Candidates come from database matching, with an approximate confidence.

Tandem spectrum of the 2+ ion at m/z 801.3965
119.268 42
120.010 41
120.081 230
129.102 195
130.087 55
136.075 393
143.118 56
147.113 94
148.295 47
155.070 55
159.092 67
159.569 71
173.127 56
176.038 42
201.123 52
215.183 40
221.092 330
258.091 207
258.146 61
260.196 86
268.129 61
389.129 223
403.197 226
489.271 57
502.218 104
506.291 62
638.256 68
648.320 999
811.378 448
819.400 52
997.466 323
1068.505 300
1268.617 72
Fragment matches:
147.113	y(1)+
260.196	y(2)+
648.320	y(5)+
811.378	y(6)+
997.466	y(7)+
1068.505	y(8)+
1268.617	y(10)+
221.092	b(2)+
129.102	y(1)-H2O+
130.087	y(1)-NH3+
403.197	b(4)-H2O+
173.127	int(LS-CO)
201.123	int(LS)
258.091	int(PC[+57.0215])
258.146	int(GLS)
389.129	int(PC[+57.0215]M)
502.218	int(PC[+57.0215]ML)
136.075	imm. Y
159.092	imm. W
Leading candidate: YGLSLAWYPC[+57.0215]MLK (prob. 0.99)
PTMs: carbamidomethylation on C10
Molecular formula: C76H112N16O18S2
Theoretical neutral mass: 1600.7782 Da
Precursor mass error: +0.2 ppm
Share of listed intensity explained: 82%
Backbone bonds with an ion: 8 of 12
From protein: Out at first protein homolog (OAF, Q86UD1)
Protein positions: 218-230
Stretches of unproven order: Y1-G2, S4-L5, P9-M11

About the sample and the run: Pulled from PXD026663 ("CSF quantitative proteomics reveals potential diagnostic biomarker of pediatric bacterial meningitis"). Taxon: Homo sapiens. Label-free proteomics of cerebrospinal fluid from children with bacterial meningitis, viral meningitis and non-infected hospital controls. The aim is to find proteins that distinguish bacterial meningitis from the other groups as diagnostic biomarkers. Recorded for this sample: material: cerebrospinal fluid. The digesting enzyme was trypsin. Spectra from Q Exactive. Fragment m/z values are singly charged equivalents where a charge could be assigned, and as recorded otherwise.